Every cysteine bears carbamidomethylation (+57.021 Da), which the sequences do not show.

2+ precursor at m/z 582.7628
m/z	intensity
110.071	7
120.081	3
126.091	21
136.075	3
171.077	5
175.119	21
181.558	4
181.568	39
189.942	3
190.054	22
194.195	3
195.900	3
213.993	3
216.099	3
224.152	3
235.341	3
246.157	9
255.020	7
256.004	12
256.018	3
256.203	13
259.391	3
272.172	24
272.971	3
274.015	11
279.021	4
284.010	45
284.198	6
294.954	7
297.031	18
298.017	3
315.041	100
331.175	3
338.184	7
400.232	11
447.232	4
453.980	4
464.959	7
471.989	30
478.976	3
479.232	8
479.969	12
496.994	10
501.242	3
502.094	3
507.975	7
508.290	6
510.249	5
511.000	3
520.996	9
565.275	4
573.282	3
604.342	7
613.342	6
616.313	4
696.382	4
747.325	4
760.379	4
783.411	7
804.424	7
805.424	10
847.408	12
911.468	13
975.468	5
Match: [Acetyl]-M[Oxidation]QSM[Oxidation]NVQPR (prob. 99%)
Elemental formula: C45H77N15O17S2
Error: +4.0 ppm
Matched intensity: 22%
Backbone bonds with an ion: 7 of 8
Source protein: Poly(A) ribonuclease POP2 (POP2, P39008)
Marked peaks:
- y1, 175.119
- b1, 190.054
- y2, 272.172
- y3, 400.232
- y8-H2O^2, 479.232
- y5, 613.342
- y6-CH4SO, 696.382
- y6, 760.379
- y7-CH4SO, 783.411
- y7, 847.408
- y8-CH4SO, 911.468
- y8, 975.468

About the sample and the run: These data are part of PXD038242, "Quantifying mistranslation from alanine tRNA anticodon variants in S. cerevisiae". The sample was sourced from Saccharomyces cerevisiae. The sample: material: cells; medium: medium lacking leucine and uracil. Enzyme: trypsin. Instrument: Orbitrap Eclipse, HCD.